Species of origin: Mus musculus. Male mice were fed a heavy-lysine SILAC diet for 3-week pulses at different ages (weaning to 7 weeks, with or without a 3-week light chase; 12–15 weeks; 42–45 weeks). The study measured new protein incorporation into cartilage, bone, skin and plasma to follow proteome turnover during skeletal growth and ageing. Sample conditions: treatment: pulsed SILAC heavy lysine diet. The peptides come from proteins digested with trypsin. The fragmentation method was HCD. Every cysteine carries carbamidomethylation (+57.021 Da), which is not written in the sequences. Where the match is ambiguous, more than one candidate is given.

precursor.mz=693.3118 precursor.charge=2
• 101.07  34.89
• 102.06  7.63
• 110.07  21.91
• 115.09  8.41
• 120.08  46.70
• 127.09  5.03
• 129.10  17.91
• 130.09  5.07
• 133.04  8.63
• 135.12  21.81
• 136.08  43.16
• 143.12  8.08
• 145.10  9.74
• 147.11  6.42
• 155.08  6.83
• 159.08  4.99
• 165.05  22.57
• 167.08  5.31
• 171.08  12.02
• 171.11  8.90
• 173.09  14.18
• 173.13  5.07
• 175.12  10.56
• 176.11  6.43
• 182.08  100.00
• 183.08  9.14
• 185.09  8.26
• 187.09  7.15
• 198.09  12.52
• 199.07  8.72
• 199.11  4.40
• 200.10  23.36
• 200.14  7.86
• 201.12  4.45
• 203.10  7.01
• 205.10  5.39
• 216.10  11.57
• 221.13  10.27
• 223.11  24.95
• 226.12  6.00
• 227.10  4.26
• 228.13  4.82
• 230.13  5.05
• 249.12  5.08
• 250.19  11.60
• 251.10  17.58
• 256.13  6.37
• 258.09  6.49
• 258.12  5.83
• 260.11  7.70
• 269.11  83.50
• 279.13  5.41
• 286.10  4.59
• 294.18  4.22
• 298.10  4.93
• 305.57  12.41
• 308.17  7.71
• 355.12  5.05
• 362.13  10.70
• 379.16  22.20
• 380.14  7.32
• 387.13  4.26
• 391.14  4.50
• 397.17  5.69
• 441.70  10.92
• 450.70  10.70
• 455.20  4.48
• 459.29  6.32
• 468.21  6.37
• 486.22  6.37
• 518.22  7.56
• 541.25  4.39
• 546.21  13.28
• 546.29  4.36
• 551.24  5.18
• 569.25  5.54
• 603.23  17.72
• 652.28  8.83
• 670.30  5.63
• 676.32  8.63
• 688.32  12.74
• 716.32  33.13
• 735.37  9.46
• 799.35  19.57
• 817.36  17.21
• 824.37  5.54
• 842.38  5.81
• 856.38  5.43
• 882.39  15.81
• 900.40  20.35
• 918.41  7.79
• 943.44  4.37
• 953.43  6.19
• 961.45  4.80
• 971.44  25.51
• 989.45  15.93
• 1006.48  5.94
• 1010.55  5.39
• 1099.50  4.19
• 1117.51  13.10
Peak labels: 182.08 y1+ +Y, 269.11 y2+ +S, 397.17 y3+ +Q, 468.21 y4+ +A, 569.25 y5+ +T, 670.30 y6+ +T, 249.12 b2+ +FT, 546.21 b4+ +CH, 603.23 b5+ +G, 716.32 b6+ +L, 817.36 b7+ +T, 918.41 b8+ +T, 989.45 b9+ +A, 1117.51 b10+ +Q, 251.10 y2-H2O+, 379.16 y3-H2O+, 380.14 y3-NH3+, 551.24 y5-H2O+, 391.14 b3-H2O+, 799.35 b7-H2O+, 900.40 b8-H2O+, 450.70 b8-H2O++, 971.44 b9-H2O+, 486.22 b9-H2O++, 1099.50 b10-H2O+, 221.13 a2+, 518.22 a4+, 688.32 a6+, 961.45 a9+, 143.12 internal GL-CO, 145.10 internal TA-CO, 155.08 internal TA-H2O, 171.11 internal GL, 173.09 internal TA, 185.09 internal TT-H2O, 198.09 internal QS-H2O, 200.10 internal AQ, 203.10 internal TT, 216.10 internal QS, 298.10 internal CH, 308.17 internal HGL, 355.12 internal CHG, 101.07 imm. Q, 110.07 imm. H, 120.08 imm. F, 133.04 imm. C(cam), 136.08 imm. Y
Assignment: FTCHGLTTAQSY
Posterior probability: 0.99
Mods: only the fixed ones | Monoisotopic mass: 1384.6082 Da | Mass error: +0.6 ppm | Intensity explained: 65% | Backbone bonds with an ion: 9 of 11 | Protein match: Myomesin-1 (Myom1, Q62234) | Location: 776-787 | Species: Mus musculus | Precursor neutral mass: 1384.609 Da | Order taken from the database: F1-T2, C3-H4